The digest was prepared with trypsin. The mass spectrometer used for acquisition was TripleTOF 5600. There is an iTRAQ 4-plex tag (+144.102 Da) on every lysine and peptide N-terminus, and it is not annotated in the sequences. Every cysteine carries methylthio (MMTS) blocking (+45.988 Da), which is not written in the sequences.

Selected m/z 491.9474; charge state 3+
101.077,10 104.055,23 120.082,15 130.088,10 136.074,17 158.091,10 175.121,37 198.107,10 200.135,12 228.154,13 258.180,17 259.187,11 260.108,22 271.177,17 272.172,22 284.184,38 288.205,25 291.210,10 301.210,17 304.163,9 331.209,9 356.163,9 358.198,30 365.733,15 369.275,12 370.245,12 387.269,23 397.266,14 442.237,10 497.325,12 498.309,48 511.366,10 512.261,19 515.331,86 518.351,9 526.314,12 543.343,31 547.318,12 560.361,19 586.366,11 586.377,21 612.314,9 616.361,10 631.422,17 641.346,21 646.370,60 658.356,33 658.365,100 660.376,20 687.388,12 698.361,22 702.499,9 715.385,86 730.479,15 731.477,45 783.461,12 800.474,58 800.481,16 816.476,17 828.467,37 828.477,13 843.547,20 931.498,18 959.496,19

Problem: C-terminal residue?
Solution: R, that is, arginine.

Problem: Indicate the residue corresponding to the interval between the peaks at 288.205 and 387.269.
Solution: Gap 99.064: valine (V), residue mass 99.068.

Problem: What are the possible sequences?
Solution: {"RIEDGLMQVLR": "99%"}

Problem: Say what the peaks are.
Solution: immonium M = 104.06; y1-NH3 = 158.09; y1 = 175.12; int(MQ) = 260.11; y2-NH3 = 271.18; b3 2+ = 272.17; y2 = 288.21; b1 = 301.21; b5 2+ = 358.20; y3-NH3 = 370.25; y3 = 387.27; b2-NH3 = 397.27; y4-NH3 = 498.31; y4 = 515.33; b3-NH3 = 526.31; b3 = 543.34; b4-NH3 = 641.35; y5 = 646.37; b4 = 658.37; a5 = 687.39; b5-NH3 = 698.36; b5 = 715.39; a6 = 800.47; y7 = 816.48; b6 = 828.47; y8 = 931.50; b7 = 959.50